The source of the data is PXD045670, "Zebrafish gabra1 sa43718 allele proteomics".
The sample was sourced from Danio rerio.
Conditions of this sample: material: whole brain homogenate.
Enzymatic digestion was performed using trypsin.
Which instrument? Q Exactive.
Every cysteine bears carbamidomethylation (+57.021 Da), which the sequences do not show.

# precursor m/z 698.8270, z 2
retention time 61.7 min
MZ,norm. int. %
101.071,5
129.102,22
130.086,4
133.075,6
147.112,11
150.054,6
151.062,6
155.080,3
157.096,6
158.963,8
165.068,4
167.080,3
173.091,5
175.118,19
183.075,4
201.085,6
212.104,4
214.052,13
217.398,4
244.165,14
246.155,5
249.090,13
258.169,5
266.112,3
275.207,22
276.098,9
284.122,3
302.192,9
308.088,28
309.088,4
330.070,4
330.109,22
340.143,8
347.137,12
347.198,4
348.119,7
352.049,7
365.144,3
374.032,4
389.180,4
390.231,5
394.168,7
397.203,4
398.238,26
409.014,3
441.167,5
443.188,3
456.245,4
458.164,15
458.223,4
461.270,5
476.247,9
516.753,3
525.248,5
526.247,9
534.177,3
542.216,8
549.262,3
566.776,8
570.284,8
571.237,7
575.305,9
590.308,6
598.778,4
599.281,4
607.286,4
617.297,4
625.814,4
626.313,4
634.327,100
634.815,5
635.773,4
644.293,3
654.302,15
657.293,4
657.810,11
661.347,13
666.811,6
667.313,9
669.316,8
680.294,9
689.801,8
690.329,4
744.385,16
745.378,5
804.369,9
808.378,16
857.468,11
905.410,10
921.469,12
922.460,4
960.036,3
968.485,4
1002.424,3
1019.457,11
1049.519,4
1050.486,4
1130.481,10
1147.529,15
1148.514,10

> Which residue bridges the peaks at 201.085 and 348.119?
The spacing of 147.034 matches methionine (M) with oxidation, whose residue mass is 147.035.

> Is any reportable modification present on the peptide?
Yes - oxidation on M3 and oxidation on M6.

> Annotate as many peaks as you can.
m/z 147.112: y1 +K
m/z 275.207: y2 +K
m/z 390.231: y3 +D
m/z 461.270: y4 +A
m/z 590.308: y5 +E
m/z 661.347: y6 +A
m/z 808.378: y7 +M(+15.99)
m/z 921.469: y8 +L
m/z 1049.519: y9 +Q
m/z 598.778: y10 2+ +M(+15.99)
m/z 201.085: b2 +EA
m/z 348.119: b3 +M(+15.99)
m/z 129.102: y1-H2O
m/z 130.086: y1-NH3
m/z 744.385: y7-CH4SO
m/z 857.468: y8-CH4SO
m/z 516.753: y9-NH3 2+
m/z 183.075: b2-H2O
m/z 284.122: b3-CH4SO
m/z 330.109: b3-H2O
m/z 458.164: b4-H2O
m/z 173.091: a2
m/z 101.071: imm Q
m/z 599.281: y10 2+ isotope

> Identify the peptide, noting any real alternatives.
EAM(+15.99)QLM(+15.99)AEADKK
ID confidence: confident, 99%
Alternatives: nothing close